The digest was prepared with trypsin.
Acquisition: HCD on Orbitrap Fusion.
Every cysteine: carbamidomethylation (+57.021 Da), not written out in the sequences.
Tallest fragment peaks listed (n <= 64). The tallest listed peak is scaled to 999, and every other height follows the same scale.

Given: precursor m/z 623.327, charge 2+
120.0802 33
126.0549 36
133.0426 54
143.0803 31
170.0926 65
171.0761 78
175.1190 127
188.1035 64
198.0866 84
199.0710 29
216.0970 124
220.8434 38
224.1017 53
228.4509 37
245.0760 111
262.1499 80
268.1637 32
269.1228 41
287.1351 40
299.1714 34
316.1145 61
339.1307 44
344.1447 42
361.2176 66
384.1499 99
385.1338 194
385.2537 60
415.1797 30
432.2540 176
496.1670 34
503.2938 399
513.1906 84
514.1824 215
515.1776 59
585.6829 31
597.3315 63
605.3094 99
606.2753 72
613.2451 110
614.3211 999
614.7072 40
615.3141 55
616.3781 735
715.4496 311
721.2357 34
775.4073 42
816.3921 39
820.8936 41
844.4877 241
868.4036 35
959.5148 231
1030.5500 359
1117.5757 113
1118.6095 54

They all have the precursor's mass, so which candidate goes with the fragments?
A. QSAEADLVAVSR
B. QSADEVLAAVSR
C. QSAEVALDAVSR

Candidate B, QSADEVLAAVSR. In terms of matched b and y ions, the counts are 9 for A, 13 for B and 9 for C.

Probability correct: 0.99
Identified fragments:
y1: 175.1190
y2: 262.1499
y3: 361.2176
y4: 432.2540
y5: 503.2938
y6: 616.3781
y7: 715.4496
y8: 844.4877
y9: 959.5148
y10: 1030.5500
y11: 1117.5757
b2: 216.0970
b3: 287.1351
b2-H2O: 198.0866
b2-NH3: 199.0710
b3-H2O: 269.1228
b4-H2O: 384.1499
b4-NH3: 385.1338
b5-H2O: 513.1906
b5-NH3: 514.1824
b6-NH3: 613.2451
b9-NH3: 868.4036
a2: 188.1035
precursor-H2O++: 614.3211
internal AA: 143.0803
internal DE: 245.0760
internal ADE: 316.1145
internal DEV: 344.1447
internal ADEV: 415.1797